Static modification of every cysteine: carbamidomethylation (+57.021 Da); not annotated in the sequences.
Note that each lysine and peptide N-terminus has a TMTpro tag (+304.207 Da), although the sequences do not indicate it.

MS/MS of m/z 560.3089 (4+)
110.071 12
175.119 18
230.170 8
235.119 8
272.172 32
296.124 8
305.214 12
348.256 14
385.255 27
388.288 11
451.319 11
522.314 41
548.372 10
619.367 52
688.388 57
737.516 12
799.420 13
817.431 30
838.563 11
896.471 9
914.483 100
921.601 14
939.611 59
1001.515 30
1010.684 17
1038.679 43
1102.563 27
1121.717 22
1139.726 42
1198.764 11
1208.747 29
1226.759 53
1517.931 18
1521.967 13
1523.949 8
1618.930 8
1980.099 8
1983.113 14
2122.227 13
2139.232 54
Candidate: KTTVTSPES[Phospho]PHLPR 99%
PTMs: phosphorylation on S9
Chemical formula: C83[13C]14H163N22[15N]4O31P
Intensity explained: 78%
Bonds covered: 11 of 13
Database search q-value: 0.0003
Order taken from the database: P7-S9
Fragment ions:
immonium H 110.071
y1 175.119
internal PH 235.119
y2 272.172
intact tag 305.214
y3 385.255
y4 522.314
y5 619.367
y6-H3PO4 688.388
b1 737.516
y7-H3PO4 817.431
b2 838.563
y8-H3PO4 914.483
b3-H2O 921.601
b3 939.611
y9-H3PO4 1001.515
a4 1010.684
b4 1038.679
y10-H3PO4 1102.563
b5-H2O 1121.717
b5 1139.726
a6 1198.764
b6-H2O 1208.747
b6 1226.759
b10-H3PO4 1618.930

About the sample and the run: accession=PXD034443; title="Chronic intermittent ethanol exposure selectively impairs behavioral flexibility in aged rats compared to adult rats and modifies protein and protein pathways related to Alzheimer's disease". In terms of species, the sample is from Rattus norvegicus. The sample: material: hippocampus; time: aged (70 weeks old at start); extract: phosphopeptide enrichment; tmt mix: ethanol gavage and water gavage rats; fraction: 5. Proteolysis: trypsin. Acquired on Q Exactive HF.